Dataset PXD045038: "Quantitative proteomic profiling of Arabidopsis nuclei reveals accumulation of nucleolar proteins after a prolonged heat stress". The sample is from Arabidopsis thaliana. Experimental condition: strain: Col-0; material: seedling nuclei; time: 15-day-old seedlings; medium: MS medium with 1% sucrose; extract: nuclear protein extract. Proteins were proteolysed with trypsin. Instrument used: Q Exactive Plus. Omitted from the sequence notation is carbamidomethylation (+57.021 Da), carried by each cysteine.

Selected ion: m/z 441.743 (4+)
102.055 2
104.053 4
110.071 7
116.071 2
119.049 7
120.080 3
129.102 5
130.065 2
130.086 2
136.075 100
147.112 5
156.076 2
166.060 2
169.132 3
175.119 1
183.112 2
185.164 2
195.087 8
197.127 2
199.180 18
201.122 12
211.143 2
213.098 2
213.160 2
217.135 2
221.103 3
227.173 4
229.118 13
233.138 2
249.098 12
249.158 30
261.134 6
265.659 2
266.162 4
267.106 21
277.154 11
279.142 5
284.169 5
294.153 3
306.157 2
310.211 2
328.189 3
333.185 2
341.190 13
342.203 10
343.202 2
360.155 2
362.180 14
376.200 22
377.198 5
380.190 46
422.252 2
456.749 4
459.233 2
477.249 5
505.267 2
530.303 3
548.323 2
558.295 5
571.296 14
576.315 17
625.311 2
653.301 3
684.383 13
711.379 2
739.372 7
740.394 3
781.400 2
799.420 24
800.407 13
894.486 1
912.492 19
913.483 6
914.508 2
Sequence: EHLPVYIIDLMVGHK (confidence 0.99)
Formula: C82H130N20O21S | Calculated mass: 1762.9440 Da | Explained intensity: 81% | Bonds covered: 12 of 14 | From protein: Small ribosomal subunit protein uS19c (rps19, P56808) | Residues: 56-70 | Taxon: Arabidopsis thaliana | Order not fixed by the main ion series: E1-H2, M11-V12
Marked peaks:
102.06  a1
104.05  imm(M)
110.07  imm(H)
129.10  y1-H2O
130.09  y1-NH3
136.08  imm(Y)
147.11  y1
169.13  internal-PV-CO
195.09  internal-GH
197.13  internal-PV
199.18  internal-II-CO
201.12  internal-ID-CO
211.14  internal-LP
227.17  internal-II
229.12  internal-ID
249.10  b2-H2O
249.16  internal-YI-CO
267.11  b2
277.15  internal-YI
284.17  y2
294.15  internal-VGH
310.21  internal-LPV
341.19  y3
342.20  internal-IID
360.16  internal-DLM
362.18  b3-H2O
380.19  b3
456.75  y8^2
459.23  b4-H2O
477.25  b4
558.30  b5-H2O
571.30  y5
576.32  b5
684.38  y6
711.38  a6
739.37  b6
781.40  y7-H2O
799.42  y7
800.41  b14-H2O^2
894.49  y8-H2O
912.49  y8